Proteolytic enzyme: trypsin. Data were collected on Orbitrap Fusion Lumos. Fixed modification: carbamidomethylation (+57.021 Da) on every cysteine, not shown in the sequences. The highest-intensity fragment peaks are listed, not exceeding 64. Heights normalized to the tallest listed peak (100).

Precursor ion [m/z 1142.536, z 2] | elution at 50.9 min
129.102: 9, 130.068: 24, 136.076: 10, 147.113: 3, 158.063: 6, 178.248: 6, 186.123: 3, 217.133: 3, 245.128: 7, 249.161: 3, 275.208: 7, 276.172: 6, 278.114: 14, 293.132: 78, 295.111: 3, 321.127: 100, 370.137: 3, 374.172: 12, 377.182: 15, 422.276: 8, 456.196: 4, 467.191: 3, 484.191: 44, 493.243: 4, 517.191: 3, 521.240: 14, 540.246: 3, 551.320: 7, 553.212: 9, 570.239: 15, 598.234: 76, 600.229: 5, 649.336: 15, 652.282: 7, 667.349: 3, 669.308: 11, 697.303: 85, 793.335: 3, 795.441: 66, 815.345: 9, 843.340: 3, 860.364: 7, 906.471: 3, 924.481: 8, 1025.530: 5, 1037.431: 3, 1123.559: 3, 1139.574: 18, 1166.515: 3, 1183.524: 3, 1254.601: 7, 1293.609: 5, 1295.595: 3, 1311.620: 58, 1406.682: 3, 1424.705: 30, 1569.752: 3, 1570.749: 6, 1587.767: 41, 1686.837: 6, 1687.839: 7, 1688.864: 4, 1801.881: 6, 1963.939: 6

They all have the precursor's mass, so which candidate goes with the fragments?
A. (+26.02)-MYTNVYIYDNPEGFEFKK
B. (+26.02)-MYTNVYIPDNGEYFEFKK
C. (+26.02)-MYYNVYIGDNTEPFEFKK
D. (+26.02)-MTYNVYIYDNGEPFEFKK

C.

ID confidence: fairly confident
Ions assigned: 321.127: b2; 697.303: b5; 293.132: a2; 598.234: b4; 795.441: y6; 1311.620: y11; 484.191: b3; 1587.767: y13; 1424.705: y12; 130.068: a1; 1139.574: y9; 570.239: a4; 649.336: PFEFK internal; 377.182: YNV internal; 521.240: PFEF internal; 278.114: YN internal; 374.172: EPF internal; 669.308: a5; 136.076: Y immonium; 129.102: y1-H2O; 422.276: y3; 924.481: y7; 551.320: y4; 1254.601: y10; 275.208: y2; 245.128: PF internal; 1687.839: y14 isotope; 860.364: b6; 1963.939: y16; 1570.749: y13-NH3; 1686.837: y14; 158.063: b1; 276.172: FK internal; 1025.530: y8; 1293.609: y11-H2O; 456.196: a3; 147.113: y1; 906.471: y7-H2O; 1406.682: y12-H2O; 217.133: PF-CO internal; 1569.752: y13-H2O; 540.246: YYNV internal; 843.340: b6-NH3